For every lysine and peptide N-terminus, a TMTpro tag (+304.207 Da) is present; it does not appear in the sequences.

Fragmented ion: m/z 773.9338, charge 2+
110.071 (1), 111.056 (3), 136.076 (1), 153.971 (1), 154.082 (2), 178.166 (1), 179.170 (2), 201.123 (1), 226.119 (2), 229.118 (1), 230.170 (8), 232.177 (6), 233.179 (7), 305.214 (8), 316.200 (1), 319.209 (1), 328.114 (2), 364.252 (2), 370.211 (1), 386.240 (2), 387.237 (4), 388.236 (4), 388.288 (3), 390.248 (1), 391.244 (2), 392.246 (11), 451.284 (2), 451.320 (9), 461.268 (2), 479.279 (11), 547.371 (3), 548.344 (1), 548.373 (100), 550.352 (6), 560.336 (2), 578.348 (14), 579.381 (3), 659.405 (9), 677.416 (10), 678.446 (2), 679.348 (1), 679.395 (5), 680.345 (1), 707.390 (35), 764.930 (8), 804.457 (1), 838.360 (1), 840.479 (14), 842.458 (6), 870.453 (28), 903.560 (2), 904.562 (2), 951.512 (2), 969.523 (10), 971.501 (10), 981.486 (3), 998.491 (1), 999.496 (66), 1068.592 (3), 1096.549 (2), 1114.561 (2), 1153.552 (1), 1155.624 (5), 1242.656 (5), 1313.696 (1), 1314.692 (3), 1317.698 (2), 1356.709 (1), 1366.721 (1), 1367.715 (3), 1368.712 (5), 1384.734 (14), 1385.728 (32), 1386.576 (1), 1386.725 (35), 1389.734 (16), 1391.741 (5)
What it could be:
- SSVEYEPK | firm
PTMs: only the fixed ones; Formula: C57[13C]14H113N11[15N]4O22; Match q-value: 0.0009; Cleavage: one end was not made by the enzyme; Order not shown by the fragments: none
Identified fragments: 136.076 [Y immonium], 201.123 [internal-VE-CO], 229.118 [internal-VE], 305.214 [whole tag], 364.252 [a1], 392.246 [b1], 451.284 [a2], 451.320 [y1], 461.268 [b2-H2O], 479.279 [b2], 548.373 [y2], 550.352 [a3], 560.336 [b3-H2O], 578.348 [b3], 659.405 [y3-H2O], 677.416 [y3], 679.395 [a4], 707.390 [b4], 764.930 [precursor-H2O(2+)], 840.479 [y4], 842.458 [a5], 870.453 [b5], 951.512 [y5-H2O], 969.523 [y5], 971.501 [a6], 981.486 [b6-H2O], 999.496 [b6], 1068.592 [y6], 1096.549 [b7], 1155.624 [y7]

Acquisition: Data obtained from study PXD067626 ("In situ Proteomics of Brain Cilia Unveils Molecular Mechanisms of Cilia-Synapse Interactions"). The biological source of the sample is Mus musculus. Sample conditions: extract: streptavidin-enriched biotinylated proteins; fraction: fraction 2. The peptides come from proteins digested with trypsin. Peptides were fragmented with HCD.